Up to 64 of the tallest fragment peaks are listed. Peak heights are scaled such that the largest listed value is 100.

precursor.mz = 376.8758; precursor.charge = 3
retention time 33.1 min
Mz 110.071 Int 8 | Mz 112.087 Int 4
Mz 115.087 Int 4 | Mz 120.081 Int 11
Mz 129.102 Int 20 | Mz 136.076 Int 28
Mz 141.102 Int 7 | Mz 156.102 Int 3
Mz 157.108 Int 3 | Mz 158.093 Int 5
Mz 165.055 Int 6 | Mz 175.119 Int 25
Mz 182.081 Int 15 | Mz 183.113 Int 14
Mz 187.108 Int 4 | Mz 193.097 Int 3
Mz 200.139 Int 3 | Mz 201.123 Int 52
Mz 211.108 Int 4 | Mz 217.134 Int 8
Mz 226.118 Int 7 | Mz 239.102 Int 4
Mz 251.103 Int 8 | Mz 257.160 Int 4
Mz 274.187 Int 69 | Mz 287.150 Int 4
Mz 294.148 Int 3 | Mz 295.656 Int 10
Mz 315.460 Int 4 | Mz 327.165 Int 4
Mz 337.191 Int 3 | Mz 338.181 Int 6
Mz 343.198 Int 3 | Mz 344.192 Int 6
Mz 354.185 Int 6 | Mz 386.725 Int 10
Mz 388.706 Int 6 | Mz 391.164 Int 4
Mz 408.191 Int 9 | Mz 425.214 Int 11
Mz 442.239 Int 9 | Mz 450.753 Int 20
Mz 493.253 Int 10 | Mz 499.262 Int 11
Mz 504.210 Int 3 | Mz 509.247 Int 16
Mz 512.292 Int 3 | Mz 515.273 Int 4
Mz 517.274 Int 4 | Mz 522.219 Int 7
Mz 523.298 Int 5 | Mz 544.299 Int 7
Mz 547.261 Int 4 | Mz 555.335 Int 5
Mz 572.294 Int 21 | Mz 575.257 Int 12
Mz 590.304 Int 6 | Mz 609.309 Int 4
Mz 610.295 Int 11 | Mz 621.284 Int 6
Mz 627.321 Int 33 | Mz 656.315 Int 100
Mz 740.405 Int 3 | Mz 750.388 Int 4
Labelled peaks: 175.119: y1 +R, 274.187: y2 +V, 517.274: y4 +QD, 337.191: y5^2+ +R, 386.725: y6^2+ +V, 450.753: y7^2+ +Q, 740.405: b6, 157.108: y1-18, 158.093: y1-17, 257.160: y2-17, 499.262: y4-18, 442.239: y7-17^2+, 211.108: b2-18, 201.123: a2, 512.292: int QVRQ, 112.087: Imm-R-17
Top hit: DLQVRQDVR (99%)
Bond coverage: 7 of 8
Neutral mass: 1127.606 Da
Stretches of unproven order: D1-L2

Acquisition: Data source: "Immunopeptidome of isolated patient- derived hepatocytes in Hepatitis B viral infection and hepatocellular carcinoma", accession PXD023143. The biological material was derived from Homo sapiens. Recorded for this sample: extract: HLA-I bound peptides (immunoprecipitation). The peptides went into the measurement without being digested by a protease. Spectra were recorded on Orbitrap Fusion Lumos using HCD fragmentation.